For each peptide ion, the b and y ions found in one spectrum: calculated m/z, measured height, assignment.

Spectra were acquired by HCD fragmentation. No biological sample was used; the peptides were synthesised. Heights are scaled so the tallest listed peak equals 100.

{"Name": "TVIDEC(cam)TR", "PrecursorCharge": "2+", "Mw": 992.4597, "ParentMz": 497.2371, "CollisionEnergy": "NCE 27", "mz": [175.119,201.123,314.207,397.179,436.197,565.240,680.267,793.351,892.419], "intensity": [1.0,41.0,2.0,10.0,3.0,14.0,39.0,100.0,1.0], "annotation": ["y1","b2","b3","y6++","y3","y4","y5","y6","y7"]}

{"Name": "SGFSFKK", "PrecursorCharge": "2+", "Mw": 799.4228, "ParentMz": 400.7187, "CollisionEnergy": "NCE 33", "mz": [145.061,147.113,275.208,292.129,328.692,357.203,379.161,422.276,509.308,656.377,713.398], "intensity": [30.0,45.0,49.0,17.0,18.0,16.0,3.0,23.0,100.0,32.0,33.0], "annotation": ["b2","y1","y2","b3","y5++","y6++","b4","y3","y4","y5","y6"]}

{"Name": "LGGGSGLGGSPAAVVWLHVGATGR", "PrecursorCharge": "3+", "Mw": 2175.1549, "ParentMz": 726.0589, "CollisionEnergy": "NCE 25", "mz": [349.191,372.188,429.209,461.247,542.293,548.307,560.315,633.359,697.374,717.404,743.368,760.920,789.431,808.931,810.458,817.942,858.465,874.484,902.995,946.510,975.021,996.537,1032.043,1081.564,1095.606], "intensity": [1.7,5.1,5.1,6.8,10.2,3.4,3.4,1.7,10.2,25.4,3.4,8.5,22.0,5.1,3.4,100.0,3.4,16.9,25.4,8.5,1.7,8.5,1.7,3.4,3.4], "annotation": ["y7++","b5","b6","y5","b7","y10++","y6","y12++","y7","y14++","b10","y15++","y16++","b18++","y8","y17++","b19++","y18++","y19++","y20++","y21++","y9","y23++","b14","y10"]}

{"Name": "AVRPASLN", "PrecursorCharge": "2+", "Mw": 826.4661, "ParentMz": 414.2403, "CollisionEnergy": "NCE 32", "mz": [133.061,171.113,246.145,291.672,327.214,495.304,501.267,582.336,657.368,695.420], "intensity": [100.0,4.0,5.0,2.0,26.0,13.0,1.0,75.0,8.0,36.0], "annotation": ["y1","b2","y2","b6++","b3","b5","y5","b6","y6","b7"]}

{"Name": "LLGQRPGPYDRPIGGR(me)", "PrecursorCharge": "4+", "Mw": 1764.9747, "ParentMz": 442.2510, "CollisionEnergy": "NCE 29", "mz": [227.175,335.211,494.936,513.314,513.943,522.783,551.294,551.638,599.820], "intensity": [2.0,4.0,2.0,3.0,100.0,1.0,1.0,46.0,9.0], "annotation": ["b2","y6++","y13+++","y5","y14+++","y9++","y10++","y15+++","y11++"]}